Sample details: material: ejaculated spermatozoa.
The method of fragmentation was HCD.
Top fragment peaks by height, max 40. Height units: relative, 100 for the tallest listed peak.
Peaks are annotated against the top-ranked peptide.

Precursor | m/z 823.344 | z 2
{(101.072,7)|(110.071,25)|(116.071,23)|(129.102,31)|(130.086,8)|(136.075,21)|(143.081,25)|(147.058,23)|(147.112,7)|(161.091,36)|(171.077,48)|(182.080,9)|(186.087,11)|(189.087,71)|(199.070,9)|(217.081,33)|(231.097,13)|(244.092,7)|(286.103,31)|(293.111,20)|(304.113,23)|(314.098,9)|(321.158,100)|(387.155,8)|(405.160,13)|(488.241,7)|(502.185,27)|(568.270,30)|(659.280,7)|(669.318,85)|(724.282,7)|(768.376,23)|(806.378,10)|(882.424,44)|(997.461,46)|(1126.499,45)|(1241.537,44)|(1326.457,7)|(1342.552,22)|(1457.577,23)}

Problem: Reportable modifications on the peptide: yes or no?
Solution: Negative.

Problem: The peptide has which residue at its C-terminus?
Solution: Y = tyrosine.

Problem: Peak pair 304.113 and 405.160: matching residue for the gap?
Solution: The two peaks differ by 101.047; this matches threonine (T), residue mass 101.048.

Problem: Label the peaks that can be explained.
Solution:
- 182.08: y1+ +Y
- 568.27: y4+ +RTE
- 669.32: y5+ +T
- 768.38: y6+ +V
- 882.42: y7+ +N
- 997.46: y8+ +D
- 1126.50: y9+ +E
- 1241.54: y10+ +D
- 1342.55: y11+ +T
- 1457.58: y12+ +D
- 189.09: b2+ +ST
- 304.11: b3+ +D
- 405.16: b4+ +T
- 293.11: y2-H2O+
- 171.08: b2-H2O+
- 286.10: b3-H2O+
- 387.16: b4-H2O+
- 502.19: b5-H2O+
- 659.28: b12-H2O++
- 724.28: b13-NH3++
- 161.09: a2+
- 199.07: internal TD-H2O
- 217.08: internal TD
- 231.10: internal TE
- 488.24: internal TRTE
- 136.08: immonium Y

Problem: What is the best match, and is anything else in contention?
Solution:
1. STDTDEDNVTRTEY (0.99)